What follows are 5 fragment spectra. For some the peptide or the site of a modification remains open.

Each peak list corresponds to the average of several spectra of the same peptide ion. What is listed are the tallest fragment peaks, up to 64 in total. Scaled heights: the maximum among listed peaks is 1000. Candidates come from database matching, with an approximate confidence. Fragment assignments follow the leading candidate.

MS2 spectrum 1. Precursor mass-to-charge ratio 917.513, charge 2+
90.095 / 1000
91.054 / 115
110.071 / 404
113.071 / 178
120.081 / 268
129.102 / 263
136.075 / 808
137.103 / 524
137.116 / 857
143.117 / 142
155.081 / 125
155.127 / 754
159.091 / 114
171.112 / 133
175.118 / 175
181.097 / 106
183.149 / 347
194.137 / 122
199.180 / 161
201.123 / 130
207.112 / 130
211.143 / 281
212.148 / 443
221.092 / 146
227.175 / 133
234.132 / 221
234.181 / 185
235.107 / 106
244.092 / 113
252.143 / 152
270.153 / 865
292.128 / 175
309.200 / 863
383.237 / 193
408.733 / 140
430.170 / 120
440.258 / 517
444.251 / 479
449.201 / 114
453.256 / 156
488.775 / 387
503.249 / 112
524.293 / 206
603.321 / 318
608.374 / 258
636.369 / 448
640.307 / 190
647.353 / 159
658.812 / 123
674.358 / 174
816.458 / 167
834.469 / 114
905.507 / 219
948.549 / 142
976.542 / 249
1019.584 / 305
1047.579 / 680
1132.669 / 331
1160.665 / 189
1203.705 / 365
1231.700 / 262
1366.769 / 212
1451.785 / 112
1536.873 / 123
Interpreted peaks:
270.153	y2
137.116	y1-H2O
136.075	imm. Y
155.127	y1
1047.579	b10
440.258	y4
444.251	b8-H2O 2+
636.369	b5
488.775	b9 2+
1203.705	a12
1132.669	a11
603.321	y5
1019.584	a10
1231.700	b12
608.374	a5
976.542	b9
905.507	b8
524.293	b10 2+
383.237	y3
1160.665	b11
292.128	int. AYG
674.358	y6
816.458	b7-H2O
199.180	int. II-CO
453.256	b8 2+
252.143	y2-H2O
221.092	int. YG
948.549	a9
143.117	int. GL-CO
227.175	int. II
171.112	int. GL
207.112	int. AY-CO
449.201	int. YGLD
834.469	b7
244.092	int. NE
1451.785	b14
235.107	int. AY
Putative peptide: R(+10)IINEPTAAALAYGLDK(+8), firm, 99%

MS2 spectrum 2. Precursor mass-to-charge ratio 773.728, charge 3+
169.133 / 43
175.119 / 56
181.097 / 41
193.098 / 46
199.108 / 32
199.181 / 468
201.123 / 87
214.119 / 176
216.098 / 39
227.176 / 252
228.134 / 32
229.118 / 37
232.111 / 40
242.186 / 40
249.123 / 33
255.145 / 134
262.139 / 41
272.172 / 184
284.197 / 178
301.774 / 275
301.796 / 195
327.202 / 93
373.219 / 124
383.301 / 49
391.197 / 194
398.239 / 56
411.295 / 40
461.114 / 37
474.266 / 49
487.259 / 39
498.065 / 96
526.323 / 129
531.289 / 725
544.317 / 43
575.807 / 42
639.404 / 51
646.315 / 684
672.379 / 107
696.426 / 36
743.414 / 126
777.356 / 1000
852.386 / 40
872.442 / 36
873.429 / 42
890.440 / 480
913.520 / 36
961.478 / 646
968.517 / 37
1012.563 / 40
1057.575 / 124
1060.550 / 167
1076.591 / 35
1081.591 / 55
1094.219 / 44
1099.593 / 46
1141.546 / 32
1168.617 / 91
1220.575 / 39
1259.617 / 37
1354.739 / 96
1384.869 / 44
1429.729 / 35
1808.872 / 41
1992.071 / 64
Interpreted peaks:
777.356	y7
531.289	y5
646.315	y6
961.478	y9
890.440	y8
199.181	a2
227.176	b2
272.172	y2
284.197	b3
1060.550	y10
255.145	y2-NH3
526.323	b5
373.219	y3
201.123	int. DL-CO
175.119	y1
1081.591	b11-H2O
639.404	b6
383.301	a4
474.266	y4
1099.593	b11
181.097	int. TP-H2O
411.295	b4
1012.563	b10
216.098	int. TN
1220.575	y11
229.118	int. DL
1259.617	b12
696.426	b7
1429.729	b14
199.108	int. TP
Putative peptide: IIGI(me)DLGTTNSC(cam)VAIMDGTTPR, firm, 99%

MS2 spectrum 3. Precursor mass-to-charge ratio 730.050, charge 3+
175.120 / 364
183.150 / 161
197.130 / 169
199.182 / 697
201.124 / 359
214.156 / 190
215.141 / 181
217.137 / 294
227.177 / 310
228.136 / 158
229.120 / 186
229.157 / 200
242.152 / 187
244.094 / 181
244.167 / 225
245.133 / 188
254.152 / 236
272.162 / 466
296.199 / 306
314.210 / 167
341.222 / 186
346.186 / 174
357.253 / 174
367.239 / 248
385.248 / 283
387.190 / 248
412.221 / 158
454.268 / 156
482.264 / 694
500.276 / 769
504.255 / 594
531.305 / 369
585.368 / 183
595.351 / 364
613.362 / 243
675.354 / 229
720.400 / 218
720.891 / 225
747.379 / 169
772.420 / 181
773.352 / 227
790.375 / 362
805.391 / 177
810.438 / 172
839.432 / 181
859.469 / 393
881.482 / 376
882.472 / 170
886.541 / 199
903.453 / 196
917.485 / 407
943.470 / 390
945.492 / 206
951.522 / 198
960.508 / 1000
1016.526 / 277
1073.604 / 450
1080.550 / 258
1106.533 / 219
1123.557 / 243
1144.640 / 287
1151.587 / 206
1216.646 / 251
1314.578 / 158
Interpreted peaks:
199.182	a2
504.255	y5
917.485	y9
881.482	b9
175.120	y1
227.177	b2
1123.557	y10
1106.533	y10-NH3
341.222	b3
346.186	y3
810.438	b8
882.472	b9 M+1
747.379	y7
412.221	int. PTAAA
Putative peptide: IINEPTAAALAY(carb)GLDKGTGNR, firm, 99%

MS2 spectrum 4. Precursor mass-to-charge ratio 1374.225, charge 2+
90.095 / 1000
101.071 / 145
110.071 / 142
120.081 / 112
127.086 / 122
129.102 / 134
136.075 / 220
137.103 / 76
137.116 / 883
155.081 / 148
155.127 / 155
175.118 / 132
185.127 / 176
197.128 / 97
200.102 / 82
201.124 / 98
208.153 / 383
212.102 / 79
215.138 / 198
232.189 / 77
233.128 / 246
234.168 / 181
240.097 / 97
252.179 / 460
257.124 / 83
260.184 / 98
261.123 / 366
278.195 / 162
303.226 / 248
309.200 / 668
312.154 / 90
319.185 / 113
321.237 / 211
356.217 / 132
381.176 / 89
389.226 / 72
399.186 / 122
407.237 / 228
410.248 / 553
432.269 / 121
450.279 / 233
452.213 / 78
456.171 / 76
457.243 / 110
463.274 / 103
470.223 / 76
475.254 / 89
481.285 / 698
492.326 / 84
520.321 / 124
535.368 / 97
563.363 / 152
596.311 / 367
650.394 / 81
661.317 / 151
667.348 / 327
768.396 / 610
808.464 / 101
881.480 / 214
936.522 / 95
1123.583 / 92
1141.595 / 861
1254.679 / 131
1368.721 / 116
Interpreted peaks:
137.116	y1-H2O
1141.595	y11
481.285	y5
309.200	y3
768.396	y8
410.248	y4
252.179	y2
208.153	b2
596.311	y6
261.123	int. PY
667.348	y7
303.226	b3-H2O
233.128	int. PY-CO
450.279	b4
136.075	imm. Y
881.480	y9
321.237	b3
215.138	int. IT
234.168	y2-H2O
155.127	y1
563.363	b5
661.317	int. PYITAD
155.081	int. GP
101.071	imm. Q
356.217	int. IEL
1254.679	y12
127.086	int. GP-CO
432.269	b4-H2O
1368.721	y13
463.274	y5-H2O
808.464	b8
201.124	int. LS
197.128	int. IT-H2O
535.368	a5
936.522	b9
1123.583	y11-H2O
475.254	int. PYIT
492.326	int. K(+8)IEL
257.124	int. QQ
200.102	int. AQ
650.394	b6
Putative peptide: AK(+8)IELSSAQQTDVNLPYITADATGPK(+8), firm, 99%

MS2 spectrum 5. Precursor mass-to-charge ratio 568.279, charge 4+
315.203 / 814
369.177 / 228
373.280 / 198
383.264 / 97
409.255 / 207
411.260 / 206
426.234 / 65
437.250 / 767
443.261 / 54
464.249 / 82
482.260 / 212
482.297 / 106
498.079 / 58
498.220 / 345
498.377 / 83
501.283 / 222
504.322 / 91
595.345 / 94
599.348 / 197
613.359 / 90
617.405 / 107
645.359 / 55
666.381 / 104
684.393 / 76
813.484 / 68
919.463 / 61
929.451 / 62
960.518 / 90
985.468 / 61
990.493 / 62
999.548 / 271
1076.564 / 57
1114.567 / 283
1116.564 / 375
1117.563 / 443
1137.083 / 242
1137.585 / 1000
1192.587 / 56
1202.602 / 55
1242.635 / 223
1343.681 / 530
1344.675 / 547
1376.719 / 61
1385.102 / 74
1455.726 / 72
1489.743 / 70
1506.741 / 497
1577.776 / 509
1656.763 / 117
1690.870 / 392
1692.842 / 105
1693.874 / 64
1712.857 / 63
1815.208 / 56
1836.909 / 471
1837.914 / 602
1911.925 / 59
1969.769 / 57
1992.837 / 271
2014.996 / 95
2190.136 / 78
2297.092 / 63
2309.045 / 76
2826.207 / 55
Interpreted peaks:
315.203	y3
1344.675	y13 M+1
1343.681	y13
1114.567	y11
999.548	y10
369.177	b4-H2O
1242.635	y12
482.260	b5-H2O
411.260	int. PSII
599.348	y6
482.297	int. PSIIA
666.381	b7-H2O
595.345	b6-H2O
613.359	b6
684.393	b7
813.484	y8
426.234	y4-NH3
443.261	y4
Putative peptide: TTPSIIAY(ph)TQDGETLVGQPAK, tentative, 50%; or TT(ph)PSIIAYTQDGETLVGQPAK, speculative, 20%; or TTPS(ph)IIAYTQDGETLVGQPAK, speculative, 10%; or T(ph)TPSIIAYTQDGETLVGQPAK, speculative, 5%

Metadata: Sample origin: Escherichia coli. Fragmentation technique: HCD.